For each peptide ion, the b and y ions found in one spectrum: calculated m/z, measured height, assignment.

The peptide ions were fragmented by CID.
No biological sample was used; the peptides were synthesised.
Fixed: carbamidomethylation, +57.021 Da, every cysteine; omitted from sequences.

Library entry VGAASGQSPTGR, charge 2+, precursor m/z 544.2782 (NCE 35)
[157.097, 2] b2
[175.119, 1] y1
[228.134, 16] b3
[232.140, 4] y2
[299.171, 19] b4
[323.169, 4] y6^2
[333.188, 3] y3
[386.203, 14] b5
[395.196, 6] y8^2
[430.241, 62] y4
[443.225, 6] b6
[466.233, 18] y10^2
[494.744, 24] y11^2
[517.273, 64] y5
[571.283, 16] b7
[645.331, 20] y6
[658.315, 14] b8
[702.353, 85] y7
[755.368, 1] b9
[789.385, 100] y8
[856.416, 3] b10
[860.422, 26] y9
[913.437, 2] b11
[931.459, 5] y10
[988.481, 4] y11

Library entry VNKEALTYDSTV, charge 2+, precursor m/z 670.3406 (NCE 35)
[214.119, 2] b2
[219.134, 7] y2
[306.166, 7] y3
[328.192, 1] b6^2
[342.214, 4] b3
[421.193, 10] y4
[460.248, 1] b8^2
[471.256, 12] b4
[517.761, 4] b9^2
[542.293, 30] b5
[561.277, 4] b10^2
[584.256, 47] y5
[611.801, 18] b11^2
[620.806, 6] y11^2
[655.377, 100] b6
[685.304, 49] y6
[756.425, 54] b7
[798.388, 24] y7
[869.425, 7] y8
[919.488, 38] b8
[998.468, 6] y9
[1034.515, 18] b9
[1121.547, 12] b10
[1126.563, 10] y10
[1222.595, 1] b11
[1240.606, 1] y11

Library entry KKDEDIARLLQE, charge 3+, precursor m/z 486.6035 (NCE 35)
[148.060, 10] y1
[251.137, 1] b4^2
[257.197, 1] b2
[276.119, 9] y2
[308.650, 6] b5^2
[329.698, 1] y5^2
[365.193, 11] b6^2
[365.216, 11] y6^2
[372.224, 2] b3
[389.203, 4] y3
[400.711, 4] b7^2
[421.758, 2] y7^2
[478.762, 4] b8^2
[501.267, 1] b4
[502.287, 2] y4
[535.304, 10] b9^2
[543.793, 1] y9^2
[591.846, 62] b10^2
[616.294, 5] b5
[655.875, 100] b11^2
[658.388, 4] y5
[665.354, 4] y11^2
[729.378, 8] b6
[729.425, 8] y6
[800.415, 1] b7
[842.509, 2] y7
[956.516, 1] b8
[957.536, 1] y8
[1069.600, 1] b9
[1086.579, 1] y9
[1182.684, 1] b10

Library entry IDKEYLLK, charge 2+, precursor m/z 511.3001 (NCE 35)
[147.113, 3] y1
[229.118, 10] b2
[260.197, 8] y2
[325.163, 1] b5^2
[357.213, 3] b3
[373.281, 5] y3
[381.705, 1] b6^2
[397.245, 100] y6^2
[438.247, 1] b7^2
[454.758, 71] y7^2
[486.256, 10] b4
[536.344, 20] y4
[649.319, 6] b5
[665.387, 47] y5
[762.403, 16] b6
[793.482, 53] y6
[875.487, 32] b7
[908.509, 35] y7

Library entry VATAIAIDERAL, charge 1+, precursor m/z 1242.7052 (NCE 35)
[359.240, 7] y3
[456.282, 1] b5
[488.283, 100] y4
[527.319, 6] b6
[603.310, 5] y5
[640.403, 3] b7
[716.394, 2] y6
[755.430, 2] b8
[787.431, 5] y7
[884.472, 2] b9
[900.515, 4] y8
[971.552, 6] y9
[1040.573, 50] b10
[1072.600, 6] y10
[1111.611, 20] b11
[1143.637, 1] y11